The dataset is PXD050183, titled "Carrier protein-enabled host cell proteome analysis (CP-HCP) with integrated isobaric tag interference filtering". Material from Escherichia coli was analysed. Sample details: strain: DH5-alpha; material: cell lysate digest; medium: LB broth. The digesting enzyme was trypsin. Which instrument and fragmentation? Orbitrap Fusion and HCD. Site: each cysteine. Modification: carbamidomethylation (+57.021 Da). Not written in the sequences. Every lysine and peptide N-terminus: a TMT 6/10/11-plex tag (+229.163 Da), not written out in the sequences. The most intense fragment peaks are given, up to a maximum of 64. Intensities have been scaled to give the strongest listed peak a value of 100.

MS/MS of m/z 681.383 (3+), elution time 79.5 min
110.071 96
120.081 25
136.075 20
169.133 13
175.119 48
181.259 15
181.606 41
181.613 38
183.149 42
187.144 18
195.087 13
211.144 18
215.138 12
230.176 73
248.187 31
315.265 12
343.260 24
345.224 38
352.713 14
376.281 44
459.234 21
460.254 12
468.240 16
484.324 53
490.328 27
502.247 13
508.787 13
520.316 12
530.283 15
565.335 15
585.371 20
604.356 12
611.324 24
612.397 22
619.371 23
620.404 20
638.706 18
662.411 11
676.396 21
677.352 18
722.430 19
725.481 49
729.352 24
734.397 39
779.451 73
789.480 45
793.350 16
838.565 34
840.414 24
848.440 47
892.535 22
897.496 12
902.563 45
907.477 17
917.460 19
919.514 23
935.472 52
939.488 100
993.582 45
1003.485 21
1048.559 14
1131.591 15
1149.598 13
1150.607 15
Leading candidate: IFEDNSLTIGHTPLVR with an M+1 precursor
Match confidence: 90%
Modified residues: only the fixed ones | Share of listed intensity explained: 39% | Backbone bonds with an ion: 12 of 15 | Order not fixed by the main ion series: I1-F2, P13-V15
Fragment matches:
mz,ion
110.071,imm(H)
779.451,y7
484.324,y4
935.472,b6
175.119,y1
848.440,b5
993.582,y9
734.397,b4
490.328,b2
120.081,imm(F)
619.371,b3
892.535,y8
585.371,y5
917.460,b6-H2O
722.430,y6
907.477,a6
1150.607,b8 M+1
1131.591,b8-H2O
352.713,y6-H2O(2+)
1048.559,b7
1149.598,b8
Likely interfering peptide: M[+15.9949]VVTLIHPIAM[+15.9949]DDGLR/3 at m/z 681.37, with y3 345.224, y4 460.254, y7 793.350, b6 902.563, y9 1003.485